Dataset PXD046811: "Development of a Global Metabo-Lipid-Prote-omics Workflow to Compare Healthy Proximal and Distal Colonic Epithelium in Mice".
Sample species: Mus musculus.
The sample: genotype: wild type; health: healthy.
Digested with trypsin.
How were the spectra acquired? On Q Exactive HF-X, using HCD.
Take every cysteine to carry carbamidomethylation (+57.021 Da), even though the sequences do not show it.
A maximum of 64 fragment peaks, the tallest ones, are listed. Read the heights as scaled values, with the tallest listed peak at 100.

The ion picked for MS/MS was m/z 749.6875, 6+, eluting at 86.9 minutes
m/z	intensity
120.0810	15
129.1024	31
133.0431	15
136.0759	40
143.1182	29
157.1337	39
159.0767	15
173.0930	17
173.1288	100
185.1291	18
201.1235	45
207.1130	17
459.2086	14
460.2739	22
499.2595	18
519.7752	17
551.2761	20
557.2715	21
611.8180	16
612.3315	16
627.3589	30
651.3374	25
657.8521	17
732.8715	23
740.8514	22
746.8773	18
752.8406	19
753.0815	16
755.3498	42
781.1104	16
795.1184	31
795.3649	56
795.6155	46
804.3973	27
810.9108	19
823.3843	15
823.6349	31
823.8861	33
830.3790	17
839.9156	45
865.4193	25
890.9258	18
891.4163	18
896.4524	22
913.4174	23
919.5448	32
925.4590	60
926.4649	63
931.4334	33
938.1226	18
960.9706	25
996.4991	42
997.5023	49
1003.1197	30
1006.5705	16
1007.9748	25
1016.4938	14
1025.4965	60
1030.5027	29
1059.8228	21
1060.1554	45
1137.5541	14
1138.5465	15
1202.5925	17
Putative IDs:
- ALCDRDVTVTAIGIGDM(ox)FHETHESEN(deam)LYSIACDKPQQVR, probability 55%
- ALCDRDVTVTAIGIGDM(ox)FHETHESENLYSIACDKPQQVR via the M+1 peak, probability 25%
Deamidation and a 13C precursor both add about 1 Da.
Ion assignments under the best match:
120.0810	15	F immonium
129.1024	31	n/a
133.0431	15	C(cam) immonium
136.0759	40	Y immonium
143.1182	29	n/a
157.1337	39	a2+
159.0767	15	n/a
173.0930	17	n/a
173.1288	100	n/a
185.1291	18	b2+
201.1235	45	n/a
207.1130	17	n/a
459.2086	14	n/a
460.2739	22	n/a
499.2595	18	n/a
519.7752	17	n/a
551.2761	20	y9++
557.2715	21	b10-H2O++
611.8180	16	n/a
612.3315	16	n/a
627.3589	30	y5+
651.3374	25	y11++
657.8521	17	n/a
732.8715	23	y12++
740.8514	22	n/a
746.8773	18	n/a
752.8406	19	n/a
753.0815	16	n/a
755.3498	42	n/a
781.1104	16	n/a
795.1184	31	n/a
795.3649	56	n/a
795.6155	46	n/a
804.3973	27	n/a
810.9108	19	n/a
823.3843	15	n/a
823.6349	31	n/a
823.8861	33	n/a
830.3790	17	b7+
839.9156	45	n/a
865.4193	25	n/a
890.9258	18	n/a
891.4163	18	b24+++
896.4524	22	n/a
913.4174	23	b8-H2O+
919.5448	32	n/a
925.4590	60	n/a
926.4649	63	n/a
931.4334	33	b8+
938.1226	18	n/a
960.9706	25	n/a
996.4991	42	n/a
997.5023	49	n/a
1003.1197	30	n/a
1006.5705	16	n/a
1007.9748	25	n/a
1016.4938	14	n/a
1025.4965	60	n/a
1030.5027	29	b9+
1059.8228	21	n/a
1060.1554	45	y27+++
1137.5541	14	n/a
1138.5465	15	y19++
1202.5925	17	b11+